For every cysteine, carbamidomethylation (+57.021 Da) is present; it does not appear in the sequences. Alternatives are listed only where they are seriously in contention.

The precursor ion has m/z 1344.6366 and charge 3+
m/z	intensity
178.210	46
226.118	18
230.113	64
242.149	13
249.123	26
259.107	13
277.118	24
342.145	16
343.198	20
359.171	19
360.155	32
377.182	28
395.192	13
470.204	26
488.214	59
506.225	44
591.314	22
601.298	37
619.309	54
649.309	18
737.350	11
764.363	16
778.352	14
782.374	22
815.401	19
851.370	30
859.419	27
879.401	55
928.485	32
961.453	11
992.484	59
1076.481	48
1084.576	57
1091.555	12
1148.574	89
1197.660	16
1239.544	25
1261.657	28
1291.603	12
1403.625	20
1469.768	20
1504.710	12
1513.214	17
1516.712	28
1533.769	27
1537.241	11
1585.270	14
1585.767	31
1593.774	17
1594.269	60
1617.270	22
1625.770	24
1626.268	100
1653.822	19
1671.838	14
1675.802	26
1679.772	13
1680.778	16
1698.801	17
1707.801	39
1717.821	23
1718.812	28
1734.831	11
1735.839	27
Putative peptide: unassigned
Neutral mass: 4030.888 Da

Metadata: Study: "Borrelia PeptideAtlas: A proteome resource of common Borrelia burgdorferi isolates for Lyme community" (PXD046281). The sample was obtained from Borreliella burgdorferi. The sample: run type: fraction series; strain: B31-5A4; extract: total proteome, high pH reversed-phase fractionation; fraction: fraction 8.